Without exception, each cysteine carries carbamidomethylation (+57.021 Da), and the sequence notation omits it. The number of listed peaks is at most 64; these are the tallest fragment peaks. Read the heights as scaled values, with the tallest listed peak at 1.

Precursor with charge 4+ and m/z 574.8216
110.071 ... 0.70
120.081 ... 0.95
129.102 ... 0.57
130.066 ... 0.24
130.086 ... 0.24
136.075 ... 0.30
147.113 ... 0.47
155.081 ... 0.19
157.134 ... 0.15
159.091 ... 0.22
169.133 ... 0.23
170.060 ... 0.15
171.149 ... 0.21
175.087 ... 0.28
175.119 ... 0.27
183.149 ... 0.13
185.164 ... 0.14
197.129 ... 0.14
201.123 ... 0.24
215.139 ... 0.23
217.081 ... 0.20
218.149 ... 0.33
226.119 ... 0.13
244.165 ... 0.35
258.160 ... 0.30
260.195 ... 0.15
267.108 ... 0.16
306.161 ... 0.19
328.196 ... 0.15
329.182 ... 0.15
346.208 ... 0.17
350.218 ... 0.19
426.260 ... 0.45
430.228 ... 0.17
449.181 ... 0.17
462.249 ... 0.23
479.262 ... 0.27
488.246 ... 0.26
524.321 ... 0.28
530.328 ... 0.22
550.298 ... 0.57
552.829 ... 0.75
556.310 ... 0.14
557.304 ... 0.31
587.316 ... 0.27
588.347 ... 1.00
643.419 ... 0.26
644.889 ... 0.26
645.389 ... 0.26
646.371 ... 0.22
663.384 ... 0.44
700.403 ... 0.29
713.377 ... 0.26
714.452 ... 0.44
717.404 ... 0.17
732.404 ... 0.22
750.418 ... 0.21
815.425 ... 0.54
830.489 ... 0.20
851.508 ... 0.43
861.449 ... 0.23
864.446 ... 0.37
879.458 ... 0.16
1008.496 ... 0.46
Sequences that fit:
1. LVHEALSEELAGPVHALAIQAK: confident
PTMs: none | Chemical formula: C103H170N28O31 | Monoisotopic mass: 2295.2587 Da | Matched intensity: 61% | Cleavages seen: 17 of 21 | From protein: BolA-like protein 1 (Bola1, Q9D8S9) | Species: Mus musculus | Observed mass: 2295.257 Da | Stretches of unproven order: L1-H3, P13-V14, A18-I19
Ions assigned: 110.071 = immonium H | 129.102 = y1-H2O | 130.086 = y1-NH3 | 147.113 = y1 | 155.081 = int. GP | 169.133 = int. PV-CO | 185.164 = a2 | 197.129 = int. PV | 201.123 = y2-NH3 | 217.081 = int. SE | 218.149 = y2 | 226.119 = int. AGP | 267.108 = int. HE | 328.196 = y3-H2O | 329.182 = y3-NH3 | 346.208 = y3 | 350.218 = b3 | 426.260 = y8 2+ | 479.262 = b4 | 524.321 = y10 2+ | 530.328 = y5 | 550.298 = b5 | 552.829 = y11 2+ | 588.347 = y12 2+ | 643.419 = y6 | 644.889 = y13 2+ | 645.389 = y13 2+ isotope | 663.384 = b6 | 700.403 = y14-H2O 2+ | 714.452 = y7 | 732.404 = b7-H2O | 750.418 = b7 | 851.508 = y8 | 861.449 = b8-H2O | 879.458 = b8 | 1008.496 = b9

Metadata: Sample species: Mus musculus. Cleavage enzyme: trypsin. Spectra were recorded on Orbitrap Exploris 480 using HCD fragmentation.